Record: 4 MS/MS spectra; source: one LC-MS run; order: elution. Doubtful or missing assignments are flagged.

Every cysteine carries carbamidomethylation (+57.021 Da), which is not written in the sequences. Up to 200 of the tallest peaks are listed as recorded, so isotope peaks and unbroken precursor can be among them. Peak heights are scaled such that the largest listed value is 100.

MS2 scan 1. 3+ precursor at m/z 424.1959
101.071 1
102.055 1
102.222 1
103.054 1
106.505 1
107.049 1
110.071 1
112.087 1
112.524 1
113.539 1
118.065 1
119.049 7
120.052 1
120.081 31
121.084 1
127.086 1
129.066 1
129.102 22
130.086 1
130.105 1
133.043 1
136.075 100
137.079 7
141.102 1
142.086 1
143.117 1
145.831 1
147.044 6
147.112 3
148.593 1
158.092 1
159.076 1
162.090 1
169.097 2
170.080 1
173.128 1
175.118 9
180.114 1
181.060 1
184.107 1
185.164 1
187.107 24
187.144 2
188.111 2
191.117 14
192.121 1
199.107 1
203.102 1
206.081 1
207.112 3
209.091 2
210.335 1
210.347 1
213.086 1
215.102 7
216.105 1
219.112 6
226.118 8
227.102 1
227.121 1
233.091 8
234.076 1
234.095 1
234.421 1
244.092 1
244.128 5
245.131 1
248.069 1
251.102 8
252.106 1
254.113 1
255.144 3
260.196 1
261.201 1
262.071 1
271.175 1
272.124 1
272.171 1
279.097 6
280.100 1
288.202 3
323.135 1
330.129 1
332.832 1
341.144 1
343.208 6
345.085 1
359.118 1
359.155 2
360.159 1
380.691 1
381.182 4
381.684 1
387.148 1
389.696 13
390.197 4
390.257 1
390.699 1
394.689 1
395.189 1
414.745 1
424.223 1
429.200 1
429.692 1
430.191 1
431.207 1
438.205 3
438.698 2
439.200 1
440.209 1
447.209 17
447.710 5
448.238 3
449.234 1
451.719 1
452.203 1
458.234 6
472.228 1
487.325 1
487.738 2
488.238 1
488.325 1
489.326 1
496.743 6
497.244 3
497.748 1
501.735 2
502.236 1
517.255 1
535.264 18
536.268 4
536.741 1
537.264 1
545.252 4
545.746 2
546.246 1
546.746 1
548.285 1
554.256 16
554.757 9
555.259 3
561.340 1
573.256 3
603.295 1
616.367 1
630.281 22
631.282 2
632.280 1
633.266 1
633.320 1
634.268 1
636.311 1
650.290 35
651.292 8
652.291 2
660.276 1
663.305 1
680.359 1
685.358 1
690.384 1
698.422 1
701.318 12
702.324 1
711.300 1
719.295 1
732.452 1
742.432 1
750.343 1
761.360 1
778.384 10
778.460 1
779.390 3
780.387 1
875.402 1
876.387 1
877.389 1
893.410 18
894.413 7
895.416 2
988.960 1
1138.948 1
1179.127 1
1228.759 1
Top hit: YDVDKDSCIR (prob. 99%)
PTMs: only the fixed ones; Formula: C52H83N15O20S; Share of listed intensity explained: 63%; Backbone bonds with an ion: 8 of 9; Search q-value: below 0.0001; From protein: Voltage-dependent anion-selective channel protein 2-like (LOC116298539, A0A6P8ICS7)
Peaks accounted for: R-NH3 immonium = 112.087, C(cam) immonium = 133.043, Y immonium = 136.075, Y immonium iso1 = 137.079, y1-NH3 = 158.092, y1 = 175.118, internal DV-CO = 187.107, internal DV-CO iso1 = 188.111, internal DV = 215.102, internal DV iso1 = 216.105, internal DK = 244.128, internal DK iso1 = 245.131, internal SC = 248.069, a2 = 251.102, a2 iso1 = 252.106, y2-NH3 = 271.175, b2 = 279.097, b2 iso1 = 280.100, y2 = 288.202, internal DVD = 330.129, internal DKD = 359.155, internal DKD iso1 = 360.159, y6-H2O(2+) = 380.691, y6-NH3(2+) = 381.182, y6-NH3(2+) iso1 = 381.684, y6(2+) = 389.696, y6(2+) iso1 = 390.197, y6(2+) iso2 = 390.699, y3-NH3 = 431.207, y7-H2O(2+) = 438.205, y7-NH3(2+) = 438.698, y7-NH3(2+) iso1 = 439.200, y7(2+) = 447.209, y7(2+) iso1 = 447.710, y8-H2O(2+) = 487.738, y8-H2O(2+) iso1 = 488.238, y8(2+) = 496.743, y8(2+) iso1 = 497.244, y8(2+) iso2 = 497.748, y4-H2O = 517.255, y4 = 535.264, y4 iso1 = 536.268, y9-H2O(2+) = 545.252, y9-NH3(2+) = 545.746, y9-NH3(2+) iso1 = 546.246, y9-NH3(2+) iso2 = 546.746, y9(2+) = 554.256, y9(2+) iso1 = 554.757, y9(2+) iso2 = 555.259, y5-NH3 = 633.266, y5-NH3 iso1 = 634.268, y5 = 650.290, y5 iso1 = 651.292, y5 iso2 = 652.291, y6-NH3 = 761.360, y6 = 778.384, y6 iso1 = 779.390, y6 iso2 = 780.387, y7-H2O = 875.402, y7-NH3 = 876.387, y7-NH3 iso1 = 877.389, y7 = 893.410, y7 iso1 = 894.413, y7 iso2 = 895.416

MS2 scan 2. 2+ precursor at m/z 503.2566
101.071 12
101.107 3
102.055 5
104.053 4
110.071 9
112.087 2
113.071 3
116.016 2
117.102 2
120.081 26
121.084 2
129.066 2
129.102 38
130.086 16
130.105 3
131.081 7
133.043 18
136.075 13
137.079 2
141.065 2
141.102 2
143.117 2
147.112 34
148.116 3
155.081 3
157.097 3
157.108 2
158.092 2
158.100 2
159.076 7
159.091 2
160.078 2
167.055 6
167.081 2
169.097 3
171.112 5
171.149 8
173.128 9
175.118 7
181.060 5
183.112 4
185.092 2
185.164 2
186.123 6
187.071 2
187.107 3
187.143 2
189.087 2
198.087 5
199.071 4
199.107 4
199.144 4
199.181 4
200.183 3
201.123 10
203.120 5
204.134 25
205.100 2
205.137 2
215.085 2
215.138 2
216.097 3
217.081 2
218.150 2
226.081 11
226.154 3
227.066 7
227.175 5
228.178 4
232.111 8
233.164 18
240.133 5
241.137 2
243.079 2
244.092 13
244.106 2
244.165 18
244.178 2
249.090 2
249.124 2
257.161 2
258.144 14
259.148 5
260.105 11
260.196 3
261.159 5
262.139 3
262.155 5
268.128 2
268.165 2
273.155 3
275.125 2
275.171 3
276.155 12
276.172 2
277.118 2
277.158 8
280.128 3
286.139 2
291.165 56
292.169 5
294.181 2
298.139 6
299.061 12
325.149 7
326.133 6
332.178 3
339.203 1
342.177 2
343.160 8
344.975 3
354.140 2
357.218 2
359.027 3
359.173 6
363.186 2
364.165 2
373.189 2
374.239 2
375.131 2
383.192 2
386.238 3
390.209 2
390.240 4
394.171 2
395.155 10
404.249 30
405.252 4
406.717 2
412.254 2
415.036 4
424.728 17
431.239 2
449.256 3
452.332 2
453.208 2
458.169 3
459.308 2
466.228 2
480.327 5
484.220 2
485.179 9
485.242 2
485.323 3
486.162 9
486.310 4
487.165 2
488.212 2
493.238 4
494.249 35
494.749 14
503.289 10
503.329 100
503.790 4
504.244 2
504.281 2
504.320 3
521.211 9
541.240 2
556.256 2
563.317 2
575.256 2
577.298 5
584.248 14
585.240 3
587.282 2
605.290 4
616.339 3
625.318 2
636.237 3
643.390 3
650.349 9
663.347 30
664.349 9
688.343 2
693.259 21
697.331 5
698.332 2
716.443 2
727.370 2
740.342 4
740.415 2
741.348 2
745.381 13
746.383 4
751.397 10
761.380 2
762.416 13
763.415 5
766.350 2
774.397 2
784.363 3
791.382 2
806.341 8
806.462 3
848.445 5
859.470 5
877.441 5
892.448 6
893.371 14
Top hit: QDMKELNK (prob. 80%)
Peaks accounted for: a1 = 101.071, K immonium = 101.107, E immonium = 102.055, M immonium = 104.053, y1-H2O = 129.102, y1-NH3 = 130.086, y1-H2O iso1 = 130.105, y1 = 147.112, y1 iso1 = 148.116, a2 = 216.097, b2-H2O = 226.081, b2-NH3 = 227.066, b2 = 244.092, y3 = 374.239, b3 = 375.131, precursor-H2O(2+) = 494.249, precursor-H2O(2+) iso1 = 494.749, y6 = 762.416, y6 iso1 = 763.415, y7 = 877.441

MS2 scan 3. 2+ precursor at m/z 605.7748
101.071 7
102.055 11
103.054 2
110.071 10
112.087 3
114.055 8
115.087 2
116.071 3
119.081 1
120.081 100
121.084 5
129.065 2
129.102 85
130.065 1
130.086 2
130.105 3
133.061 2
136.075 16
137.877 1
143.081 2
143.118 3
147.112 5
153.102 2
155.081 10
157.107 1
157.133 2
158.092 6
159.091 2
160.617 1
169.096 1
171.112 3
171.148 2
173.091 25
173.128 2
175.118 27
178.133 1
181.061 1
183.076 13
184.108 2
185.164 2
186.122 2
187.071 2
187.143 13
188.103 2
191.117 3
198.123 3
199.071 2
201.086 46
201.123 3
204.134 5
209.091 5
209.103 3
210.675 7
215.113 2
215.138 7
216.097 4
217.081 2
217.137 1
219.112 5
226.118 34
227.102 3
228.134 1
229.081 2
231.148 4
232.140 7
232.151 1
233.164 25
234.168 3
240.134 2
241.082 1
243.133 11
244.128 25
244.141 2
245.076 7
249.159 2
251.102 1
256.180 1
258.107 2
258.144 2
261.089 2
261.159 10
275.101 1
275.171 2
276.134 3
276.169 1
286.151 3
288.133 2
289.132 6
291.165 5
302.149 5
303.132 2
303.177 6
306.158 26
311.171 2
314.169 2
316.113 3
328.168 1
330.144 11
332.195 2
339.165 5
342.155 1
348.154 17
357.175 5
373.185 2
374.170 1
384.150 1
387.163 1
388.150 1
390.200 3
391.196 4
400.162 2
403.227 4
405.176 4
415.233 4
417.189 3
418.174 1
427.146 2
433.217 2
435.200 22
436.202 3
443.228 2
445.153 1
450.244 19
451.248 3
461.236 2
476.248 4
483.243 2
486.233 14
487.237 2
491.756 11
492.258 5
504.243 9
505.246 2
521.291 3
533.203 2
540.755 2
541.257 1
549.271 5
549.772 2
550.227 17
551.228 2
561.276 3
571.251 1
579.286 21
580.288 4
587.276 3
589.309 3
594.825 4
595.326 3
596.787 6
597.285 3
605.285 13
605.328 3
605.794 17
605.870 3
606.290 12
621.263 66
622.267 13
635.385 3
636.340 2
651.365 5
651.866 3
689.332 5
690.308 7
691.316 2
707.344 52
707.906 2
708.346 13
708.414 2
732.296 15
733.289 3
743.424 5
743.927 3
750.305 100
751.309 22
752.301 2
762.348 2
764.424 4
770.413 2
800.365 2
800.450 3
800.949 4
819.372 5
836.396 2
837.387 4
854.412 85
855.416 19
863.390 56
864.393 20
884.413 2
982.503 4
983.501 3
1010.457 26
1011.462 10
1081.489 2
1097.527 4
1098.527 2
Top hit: EAFLEADEMR (prob. 99%)
PTMs: none; Formula: C51H79N13O19S; Share of listed intensity explained: 48%; Backbone bonds with an ion: 9 of 9; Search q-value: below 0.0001; From protein: Myosin-10-like (LOC116307794, A0A6P8J216)
Peaks accounted for: a1 = 102.055, R-NH3 immonium = 112.087, F immonium = 120.081, F immonium iso1 = 121.084, y1-H2O = 157.107, y1-NH3 = 158.092, a2 = 173.091, y1 = 175.118, b2-H2O = 183.076, internal AD = 187.071, internal AF-CO = 191.117, b2 = 201.086, internal LE-CO = 215.138, internal DE-CO = 217.081, internal AF = 219.112, internal FL-CO = 233.164, internal FL-CO iso1 = 234.168, internal LE = 243.133, internal DE = 245.076, internal EM = 261.089, internal FL = 261.159, y2-NH3 = 289.132, y2 = 306.158, internal LEA = 314.169, internal EAD = 316.113, b3-H2O = 330.144, internal AFL = 332.195, b3 = 348.154, internal FLE = 390.200, y3-H2O = 417.189, y3-NH3 = 418.174, y3 = 435.200, y3 iso1 = 436.202, b4-H2O = 443.228, internal EADE = 445.153, b4 = 461.236, y4-NH3 = 533.203, y4 = 550.227, y4 iso1 = 551.228, y5 = 621.263, y5 iso1 = 622.267, y6-H2O = 732.296, y6 = 750.305, y6 iso1 = 751.309, y7 = 863.390, y7 iso1 = 864.393, y8 = 1010.457, y8 iso1 = 1011.462, y9 = 1081.489

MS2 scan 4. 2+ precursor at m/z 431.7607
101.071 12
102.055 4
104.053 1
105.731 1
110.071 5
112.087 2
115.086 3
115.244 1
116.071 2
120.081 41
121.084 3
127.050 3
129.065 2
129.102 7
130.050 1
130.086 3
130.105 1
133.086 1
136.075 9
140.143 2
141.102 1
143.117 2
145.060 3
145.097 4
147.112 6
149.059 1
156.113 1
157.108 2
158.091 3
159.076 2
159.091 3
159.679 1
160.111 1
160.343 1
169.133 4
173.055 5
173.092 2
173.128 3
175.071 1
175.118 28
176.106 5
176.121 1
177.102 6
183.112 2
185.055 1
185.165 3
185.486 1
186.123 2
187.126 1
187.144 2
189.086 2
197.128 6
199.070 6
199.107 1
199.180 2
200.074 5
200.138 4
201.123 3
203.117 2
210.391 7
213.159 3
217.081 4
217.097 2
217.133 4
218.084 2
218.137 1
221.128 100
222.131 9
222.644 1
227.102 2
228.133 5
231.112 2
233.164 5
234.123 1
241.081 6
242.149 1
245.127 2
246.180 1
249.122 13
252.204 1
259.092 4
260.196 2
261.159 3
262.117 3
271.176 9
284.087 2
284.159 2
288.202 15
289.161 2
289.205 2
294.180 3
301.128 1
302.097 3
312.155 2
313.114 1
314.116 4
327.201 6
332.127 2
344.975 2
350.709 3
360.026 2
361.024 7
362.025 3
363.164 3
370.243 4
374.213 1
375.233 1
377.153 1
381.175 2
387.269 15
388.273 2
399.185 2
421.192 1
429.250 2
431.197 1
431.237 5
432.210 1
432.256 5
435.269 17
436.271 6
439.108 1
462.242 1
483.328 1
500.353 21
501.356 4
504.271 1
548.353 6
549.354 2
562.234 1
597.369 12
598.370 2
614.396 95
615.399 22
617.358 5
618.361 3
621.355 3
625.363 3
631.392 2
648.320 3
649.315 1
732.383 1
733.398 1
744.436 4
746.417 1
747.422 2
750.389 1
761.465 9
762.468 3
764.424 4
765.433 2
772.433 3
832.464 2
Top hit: TFNLVLR (prob. 99%)
PTMs: none; Formula: C40H67N11O10; Share of listed intensity explained: 58%; Backbone bonds with an ion: 6 of 6; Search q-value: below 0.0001; From protein: Probable aminopeptidase NPEPL1 (LOC116306163, A0A6P8IY42)
Peaks accounted for: R-NH3 immonium = 112.087, F immonium = 120.081, F immonium iso1 = 121.084, y1-H2O = 157.108, y1-NH3 = 158.091, y1 = 175.118, y1 iso1 = 176.121, internal LV-CO = 185.165, internal NL-CO = 200.138, internal LV = 213.159, a2 = 221.128, a2 iso1 = 222.131, internal NL = 228.133, b2-H2O = 231.112, internal FN-CO = 234.123, b2 = 249.122, internal FN = 262.117, y2-NH3 = 271.176, y2 = 288.202, y2 iso1 = 289.205, internal NLV = 327.201, b3 = 363.164, y3-NH3 = 370.243, y3 = 387.269, y3 iso1 = 388.273, y4-NH3 = 483.328, y4 = 500.353, y4 iso1 = 501.356, y5-NH3 = 597.369, y5-NH3 iso1 = 598.370, y5 = 614.396, y5 iso1 = 615.399, y6-NH3 = 744.436, y6 = 761.465, y6 iso1 = 762.468

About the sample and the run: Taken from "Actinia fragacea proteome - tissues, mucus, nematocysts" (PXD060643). Species sampled: Actinia fragacea. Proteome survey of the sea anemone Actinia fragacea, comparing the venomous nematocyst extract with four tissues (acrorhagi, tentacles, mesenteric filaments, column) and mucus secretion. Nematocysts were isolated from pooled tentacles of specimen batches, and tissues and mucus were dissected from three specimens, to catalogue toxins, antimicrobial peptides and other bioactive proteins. Sample details: material: nematocysts; extract: SDT buffer protein extract, trypsin digest. Proteolysis: trypsin. Instrument = Q Exactive HF.